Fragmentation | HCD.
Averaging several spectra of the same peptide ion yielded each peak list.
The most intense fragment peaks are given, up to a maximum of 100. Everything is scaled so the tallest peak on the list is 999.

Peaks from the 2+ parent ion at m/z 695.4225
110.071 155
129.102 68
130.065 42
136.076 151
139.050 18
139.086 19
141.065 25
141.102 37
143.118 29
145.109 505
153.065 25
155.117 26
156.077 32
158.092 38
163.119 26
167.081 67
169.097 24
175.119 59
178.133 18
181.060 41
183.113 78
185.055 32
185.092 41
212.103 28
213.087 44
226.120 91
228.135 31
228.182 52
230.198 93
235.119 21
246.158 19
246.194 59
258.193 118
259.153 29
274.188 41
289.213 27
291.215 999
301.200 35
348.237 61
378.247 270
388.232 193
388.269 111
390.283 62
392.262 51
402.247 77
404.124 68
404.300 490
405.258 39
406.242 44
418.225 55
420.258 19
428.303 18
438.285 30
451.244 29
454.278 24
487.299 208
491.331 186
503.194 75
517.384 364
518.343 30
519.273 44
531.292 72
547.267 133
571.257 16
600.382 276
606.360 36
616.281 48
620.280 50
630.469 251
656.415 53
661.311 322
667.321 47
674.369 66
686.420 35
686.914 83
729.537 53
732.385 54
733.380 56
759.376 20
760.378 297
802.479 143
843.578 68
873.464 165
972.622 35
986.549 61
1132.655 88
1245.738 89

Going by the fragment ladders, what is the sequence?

Precursor m/z 695.4225, charge 2+, neutral mass 1388.830 Da.

Stepping through the y ions from the C-terminus, beginning from water plus a proton (19.018):
y1 291.215: +272.197 = K(+144.10)
y2 404.300: +113.085 = L/I
y3 517.384: +113.084 = L/I
y4 630.469: +113.085 = L/I
y5 729.537: +99.068 = V
y6 843.578: +114.041 = N
y7 972.622: +129.044 = E
y? 1132.655: +160.033 = possibly C + G
Spacing between the final y ion and MH+: 257.18 = L/I with the terminal +144.10

Take a proton (1.007) as the start and read the b series from the N-terminus:
b1 258.193: +257.186 = L/I with the terminal +144.10
b? 418.225: +160.032 = possibly C + G
b? 547.267: +129.042 = E
b? 661.311: +114.044 = N
b? 760.378: +99.067 = V
b? 873.464: +113.086 = L/I
b? 986.549: +113.085 = L/I
From the last b ion to the whole peptide (MH+ - H2O): 385.28 = possibly K(+144.10) + L/I

So far the sequence reads [iTRAQ4plex]-L<160.032>ENVLLLK[iTRAQ4plex], with masses in place of the unread parts. L = Leu or Ile.

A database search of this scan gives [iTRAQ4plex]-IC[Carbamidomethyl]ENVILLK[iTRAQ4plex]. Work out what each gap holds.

- C[Carbamidomethyl]: calculated 160.031, observed 160.032
Calculated mass 1388.830 Da; observed 1388.830 Da.

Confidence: 0.99
Fragment matches: 291.215 (y1 +K[iTRAQ4plex]); 404.300 (y2 +L); 517.384 (y3 +L); 630.469 (y4 +I); 729.537 (y5 +V); 843.578 (y6 +N); 972.622 (y7 +E); 1132.655 (y8 +C[Carbamidomethyl]); 258.193 (b1 +[iTRAQ4plex]-I); 418.225 (b2 +C[Carbamidomethyl]); 547.267 (b3 +E); 661.311 (b4 +N); 760.378 (b5 +V); 873.464 (b6 +I); 986.549 (b7 +L); 274.188 (y1-NH3); 230.198 (a1); 519.273 (a3); 732.385 (a5); 686.420 (parent-H2O++); 686.914 (parent-NH3++); 404.124 (int(C[Carbamidomethyl]EN)); 503.194 (int(C[Carbamidomethyl]ENV)); 145.109 (intact tag)